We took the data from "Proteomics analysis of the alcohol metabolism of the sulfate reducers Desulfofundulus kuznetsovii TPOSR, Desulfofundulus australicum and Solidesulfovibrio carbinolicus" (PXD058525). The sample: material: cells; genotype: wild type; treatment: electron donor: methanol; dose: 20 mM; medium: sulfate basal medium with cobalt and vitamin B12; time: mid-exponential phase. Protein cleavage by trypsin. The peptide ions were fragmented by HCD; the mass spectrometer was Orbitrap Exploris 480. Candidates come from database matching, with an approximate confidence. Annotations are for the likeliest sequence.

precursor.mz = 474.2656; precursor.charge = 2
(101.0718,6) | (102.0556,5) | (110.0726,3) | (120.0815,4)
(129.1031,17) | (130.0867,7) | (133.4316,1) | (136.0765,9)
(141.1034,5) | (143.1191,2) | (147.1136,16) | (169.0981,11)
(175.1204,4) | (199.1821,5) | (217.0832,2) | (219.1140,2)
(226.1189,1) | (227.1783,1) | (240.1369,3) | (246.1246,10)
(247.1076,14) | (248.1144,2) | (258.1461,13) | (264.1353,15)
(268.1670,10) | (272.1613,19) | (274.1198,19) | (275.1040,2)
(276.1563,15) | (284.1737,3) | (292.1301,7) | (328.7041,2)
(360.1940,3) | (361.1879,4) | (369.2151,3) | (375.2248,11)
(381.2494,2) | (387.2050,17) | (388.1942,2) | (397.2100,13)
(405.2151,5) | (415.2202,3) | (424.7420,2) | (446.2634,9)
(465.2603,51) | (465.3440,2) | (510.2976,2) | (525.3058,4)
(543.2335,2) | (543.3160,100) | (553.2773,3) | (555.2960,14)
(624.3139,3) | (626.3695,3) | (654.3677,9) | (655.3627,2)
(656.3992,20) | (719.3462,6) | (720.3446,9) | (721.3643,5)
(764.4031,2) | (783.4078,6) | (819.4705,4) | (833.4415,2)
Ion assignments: 543.3160 -> y5+ | 465.2603 -> precursor-H2O++ | 656.3992 -> y6+ | 274.1198 -> b2-H2O+ | 272.1613 -> y5++ | 387.2050 -> b3-H2O+ | 129.1031 -> y1-H2O+ | 147.1136 -> y1+ | 276.1563 -> y2+ | 264.1353 -> a2+ | 555.2960 -> b5-H2O+ | 397.2100 -> int. PAVE | 258.1461 -> y2-H2O+ | 375.2248 -> y3+ | 169.0981 -> int. PA | 268.1670 -> int. PAV | 446.2634 -> y4+ | 136.0765 -> Y immonium | 654.3677 -> b6-H2O+ | 292.1301 -> b2+ | 130.0867 -> y1-NH3+ | 101.0718 -> a1+ | 783.4078 -> b7-H2O+ | 405.2151 -> b3+ | 102.0556 -> E immonium | 141.1034 -> int. PA-CO | 525.3058 -> y5-H2O+ | 819.4705 -> y7+ | 275.1040 -> b2-NH3+ | 328.7041 -> y6++ | 381.2494 -> int. IPAV
Leading candidate: QYIPAVEK
Reliability: high
Modifications: none; Share of listed intensity explained: 79%; Bonds covered: 7 of 7; Measured neutral mass: 946.517 Da